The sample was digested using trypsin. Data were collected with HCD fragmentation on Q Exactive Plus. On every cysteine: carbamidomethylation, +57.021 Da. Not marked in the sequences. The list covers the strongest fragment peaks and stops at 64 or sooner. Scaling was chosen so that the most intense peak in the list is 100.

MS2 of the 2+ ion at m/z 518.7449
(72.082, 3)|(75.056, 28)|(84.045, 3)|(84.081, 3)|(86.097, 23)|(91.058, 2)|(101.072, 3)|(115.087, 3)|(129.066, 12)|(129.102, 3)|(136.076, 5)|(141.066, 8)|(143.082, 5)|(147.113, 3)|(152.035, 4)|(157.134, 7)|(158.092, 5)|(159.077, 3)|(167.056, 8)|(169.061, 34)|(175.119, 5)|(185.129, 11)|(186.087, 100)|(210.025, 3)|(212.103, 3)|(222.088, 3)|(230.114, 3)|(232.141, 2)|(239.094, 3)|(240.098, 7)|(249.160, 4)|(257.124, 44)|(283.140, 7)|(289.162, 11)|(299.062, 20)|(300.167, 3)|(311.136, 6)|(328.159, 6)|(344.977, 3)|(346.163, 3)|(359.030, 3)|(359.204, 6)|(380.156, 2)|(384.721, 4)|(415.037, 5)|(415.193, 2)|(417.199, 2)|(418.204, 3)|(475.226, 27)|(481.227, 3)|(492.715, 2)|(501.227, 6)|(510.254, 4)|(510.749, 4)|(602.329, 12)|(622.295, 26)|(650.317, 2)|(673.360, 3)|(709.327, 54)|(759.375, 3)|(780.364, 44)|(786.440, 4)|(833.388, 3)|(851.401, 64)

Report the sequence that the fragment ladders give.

Converting the precursor at m/z 518.7449 (2+) to neutral mass gives 1035.475 Da.

y ladder from the C-terminus, baseline water + proton = 19.018:
y1 175.119: +156.101 = R
y2 232.141: +57.022 = G
y3 289.162: +57.021 = G
y4 418.204: +129.042 = E
y5 475.226: +57.022 = G
y6 622.295: +147.069 = F
y7 709.327: +87.032 = S
y8 780.364: +71.037 = A
y9 851.401: +71.037 = A
The whole peptide (MH+) lies 185.08 above the last y ion, matching a gap that may be A + N, or G + Q (this step gives no order)

The b ions, taken from the N-terminus, build up from a proton (1.007):
b2 186.087: +185.080 = a gap that may be A + N, or G + Q (this step gives no order)
b3 257.124: +71.037 = A
b4 328.159: +71.035 = A
b5 415.193: +87.034 = S

The steps fix <gap 185.080>AASFGEGGR, where a mass stands for residues that they leave open.

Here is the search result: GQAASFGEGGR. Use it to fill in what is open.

GQ weighs 185.080, for the gap of 185.080.
Total: 1035.473 Da calculated, 1035.475 Da from the precursor.

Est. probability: 99%
Assigned peaks:
  175.119 y1
  232.141 y2
  289.162 y3
  418.204 y4
  475.226 y5
  622.295 y6
  709.327 y7
  780.364 y8
  851.401 y9
  186.087 b2
  257.124 b3
  328.159 b4
  415.193 b5
  346.163 y7-H2O++
  833.388 y9-H2O
  417.199 y9-H2O++
  481.227 y10-H2O++
  169.061 b2-NH3
  240.098 b3-NH3
  311.136 b4-NH3
  158.092 a2
  300.167 a4
  115.087 internal AA-CO
  141.066 internal AS-H2O
  143.082 internal AA
  159.077 internal AS
  212.103 internal AAS-H2O
  230.114 internal AAS
  84.045 immonium E-H2O
  101.072 immonium Q